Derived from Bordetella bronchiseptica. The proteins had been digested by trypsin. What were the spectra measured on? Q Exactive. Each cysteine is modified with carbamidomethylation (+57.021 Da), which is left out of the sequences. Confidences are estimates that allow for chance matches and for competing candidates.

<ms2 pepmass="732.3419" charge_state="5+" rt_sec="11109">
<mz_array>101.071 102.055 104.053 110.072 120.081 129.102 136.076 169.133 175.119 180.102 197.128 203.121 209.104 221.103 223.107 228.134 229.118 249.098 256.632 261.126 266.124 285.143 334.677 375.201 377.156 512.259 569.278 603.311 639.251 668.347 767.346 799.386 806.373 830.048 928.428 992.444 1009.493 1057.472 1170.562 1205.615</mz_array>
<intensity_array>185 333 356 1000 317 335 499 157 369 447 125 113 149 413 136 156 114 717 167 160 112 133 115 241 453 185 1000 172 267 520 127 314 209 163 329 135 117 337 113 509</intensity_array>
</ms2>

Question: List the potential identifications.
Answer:
* [Gln->pyro-Glu]-QHQFDKVEMVQIAHPEHSYEALEEMVGHAER | 99%

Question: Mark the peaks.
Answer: 101.071 = immonium Q | 102.055 = immonium E | 104.053 = immonium M | 110.072 = immonium H | 120.081 = immonium F | 136.076 = immonium Y | 175.119 = y1 | 209.104 = internal AH | 221.103 = a2 | 228.134 = internal VQ | 229.118 = internal VE | 249.098 = b2 | 256.632 = y4++ | 266.124 = internal HQ | 285.143 = y5++ | 334.677 = y6++ | 375.201 = y3 | 377.156 = b3 | 512.259 = y4 | 569.278 = y5 | 639.251 = b5 | 668.347 = y6 | 767.346 = b6 | 799.386 = y7 | 806.373 = b20+++ | 830.048 = b21+++ | 928.428 = y8 | 992.444 = y17++ | 1057.472 = y9 | 1170.562 = y10

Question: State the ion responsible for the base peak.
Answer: m/z 110.072 is assigned as immonium H, that is, the immonium ion of histidine.

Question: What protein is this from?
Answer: Serine--tRNA ligase (serS, Q7WCM7), residues 305 to 335.

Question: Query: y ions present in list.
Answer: y1, y3, y4, y5, y6, y7, y8, y9, y10 and y17.